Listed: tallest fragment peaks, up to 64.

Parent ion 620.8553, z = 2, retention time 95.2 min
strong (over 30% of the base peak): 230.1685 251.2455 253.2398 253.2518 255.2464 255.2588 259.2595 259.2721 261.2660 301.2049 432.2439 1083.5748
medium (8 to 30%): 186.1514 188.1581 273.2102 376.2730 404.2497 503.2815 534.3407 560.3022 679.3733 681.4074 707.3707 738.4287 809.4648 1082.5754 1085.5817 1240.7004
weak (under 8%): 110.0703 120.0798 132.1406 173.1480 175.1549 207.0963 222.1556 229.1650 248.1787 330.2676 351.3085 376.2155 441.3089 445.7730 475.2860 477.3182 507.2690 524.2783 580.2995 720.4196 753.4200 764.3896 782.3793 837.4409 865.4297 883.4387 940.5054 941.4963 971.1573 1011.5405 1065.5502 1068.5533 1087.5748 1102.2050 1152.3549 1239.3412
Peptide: (tmt)-AMAGFGTK(tmt)
Certainty: very strong
Elemental formula: C50[13C]8H95N11[15N]2O14S
Theoretical neutral mass: 1239.7051 Da
Bond coverage: 7 of 7
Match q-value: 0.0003
Organism: Mytilus galloprovincialis
Residues the ladder does not order: none
Fragment matches: 120.0798 imm F | 230.1685 whole tag | 273.2102 a1 | 301.2049 b1 | 376.2730 y1 | 404.2497 a2 | 432.2439 b2 | 475.2860 a3 | 477.3182 y2 | 503.2815 b3 | 534.3407 y3 | 560.3022 b4 | 679.3733 a5 | 681.4074 y4 | 707.3707 b5 | 720.4196 y5-H2O | 738.4287 y5 | 764.3896 b6 | 809.4648 y6 | 837.4409 a7 | 865.4297 b7 | 940.5054 y7 | 1240.7004 p

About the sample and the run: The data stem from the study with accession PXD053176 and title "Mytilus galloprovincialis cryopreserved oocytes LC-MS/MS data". The sample derives from Mytilus galloprovincialis. The sample: material: oocytes; multiplexed conditions: seawater control, DMSO 1.5 M, ethylene glycol 1.5 M, each cryoprotectant with flash freezing or monitored slow freezing; fraction: 7. Proteins were proteolysed with trypsin. Mass spectrometer used: LTQ Orbitrap Elite.